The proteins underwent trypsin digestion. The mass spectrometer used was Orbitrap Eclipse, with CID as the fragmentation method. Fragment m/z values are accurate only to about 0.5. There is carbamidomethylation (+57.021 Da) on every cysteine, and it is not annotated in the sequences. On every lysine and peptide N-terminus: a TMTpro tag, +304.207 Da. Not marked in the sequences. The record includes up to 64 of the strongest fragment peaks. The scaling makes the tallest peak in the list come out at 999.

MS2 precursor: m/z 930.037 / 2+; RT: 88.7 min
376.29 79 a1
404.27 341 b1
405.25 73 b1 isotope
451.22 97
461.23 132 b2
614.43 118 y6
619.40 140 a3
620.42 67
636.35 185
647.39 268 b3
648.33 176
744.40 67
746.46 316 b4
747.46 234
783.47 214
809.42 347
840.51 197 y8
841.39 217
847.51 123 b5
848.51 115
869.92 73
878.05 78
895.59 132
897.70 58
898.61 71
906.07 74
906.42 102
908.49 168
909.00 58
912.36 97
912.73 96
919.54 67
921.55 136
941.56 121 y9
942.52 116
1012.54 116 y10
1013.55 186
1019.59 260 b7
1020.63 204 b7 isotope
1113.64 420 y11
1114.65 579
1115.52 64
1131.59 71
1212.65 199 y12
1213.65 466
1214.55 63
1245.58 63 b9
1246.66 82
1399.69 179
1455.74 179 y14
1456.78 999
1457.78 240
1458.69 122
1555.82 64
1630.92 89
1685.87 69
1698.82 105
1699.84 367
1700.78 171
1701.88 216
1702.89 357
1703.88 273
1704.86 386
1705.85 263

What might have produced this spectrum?
1. VGWVTATPELVGAVR (confidence 0.99)

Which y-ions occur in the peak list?
y6, y8, y9, y10, y11, y12 and y14.

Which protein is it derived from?
Probable N-succinyldiaminopimelate aminotransferase DapC (KY5_4247c, A0A291QCT9), residues 252 to 266.